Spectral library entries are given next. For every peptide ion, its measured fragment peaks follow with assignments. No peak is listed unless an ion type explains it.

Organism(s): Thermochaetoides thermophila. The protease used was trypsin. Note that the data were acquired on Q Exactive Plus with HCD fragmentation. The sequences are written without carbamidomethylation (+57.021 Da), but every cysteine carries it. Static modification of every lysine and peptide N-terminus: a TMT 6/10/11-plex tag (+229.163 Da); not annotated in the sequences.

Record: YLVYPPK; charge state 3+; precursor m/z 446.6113
136.08 52 imm(Y)
230.17 13 tag ion
237.17 11 y2++
285.69 26 y3++
365.24 5 a1
376.27 28 y1
393.23 25 b1
473.33 100 y2
478.32 7 a2
506.32 65 b2
552.37 1 y3-H2O
570.38 23 y3
577.39 10 a3
605.38 83 b3
733.44 1 y4
740.45 7 a4
768.45 21 b4
How sure: high, 99%